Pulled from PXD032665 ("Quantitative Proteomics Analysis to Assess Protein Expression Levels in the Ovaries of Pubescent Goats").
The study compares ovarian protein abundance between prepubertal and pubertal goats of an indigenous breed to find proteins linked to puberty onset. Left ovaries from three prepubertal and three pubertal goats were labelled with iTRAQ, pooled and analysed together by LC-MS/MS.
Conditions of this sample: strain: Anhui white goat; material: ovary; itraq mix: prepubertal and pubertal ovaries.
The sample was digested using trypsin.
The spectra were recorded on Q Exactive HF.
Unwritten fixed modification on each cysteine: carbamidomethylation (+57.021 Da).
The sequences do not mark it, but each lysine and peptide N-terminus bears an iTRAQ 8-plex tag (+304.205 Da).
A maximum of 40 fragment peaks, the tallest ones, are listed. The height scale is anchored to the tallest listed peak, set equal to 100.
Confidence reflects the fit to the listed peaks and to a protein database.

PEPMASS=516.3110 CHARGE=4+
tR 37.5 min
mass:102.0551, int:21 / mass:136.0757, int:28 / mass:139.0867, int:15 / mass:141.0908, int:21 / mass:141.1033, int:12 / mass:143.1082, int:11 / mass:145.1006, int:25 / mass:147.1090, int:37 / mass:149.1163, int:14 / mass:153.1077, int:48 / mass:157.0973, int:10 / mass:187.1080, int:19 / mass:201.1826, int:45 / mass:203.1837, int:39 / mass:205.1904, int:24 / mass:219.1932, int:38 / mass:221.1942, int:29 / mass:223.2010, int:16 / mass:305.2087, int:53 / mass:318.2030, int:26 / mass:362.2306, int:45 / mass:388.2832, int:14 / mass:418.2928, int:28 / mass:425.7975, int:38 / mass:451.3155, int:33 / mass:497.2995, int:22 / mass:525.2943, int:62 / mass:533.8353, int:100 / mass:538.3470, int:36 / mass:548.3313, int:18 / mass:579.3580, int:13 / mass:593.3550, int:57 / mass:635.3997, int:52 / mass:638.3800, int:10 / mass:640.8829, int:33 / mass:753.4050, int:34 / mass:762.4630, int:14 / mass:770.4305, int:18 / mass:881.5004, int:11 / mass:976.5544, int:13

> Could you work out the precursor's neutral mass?
2061.215 Da. Working: subtract the proton mass 1.00728 from the m/z, then multiply by 4.

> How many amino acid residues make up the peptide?
Number of residues: 10.

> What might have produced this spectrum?
  GYLDKLEPSK	very high, 99%

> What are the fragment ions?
[(102.0551, "immonium E"), (136.0757, "immonium Y"), (305.2087, "tag ion"), (318.2030, "y3(2+)"), (362.2306, "b1"), (451.3155, "y1"), (497.2995, "a2"), (525.2943, "b2"), (538.3470, "y2"), (593.3550, "b5(2+)"), (635.3997, "y3"), (638.3800, "b3"), (753.4050, "b4")]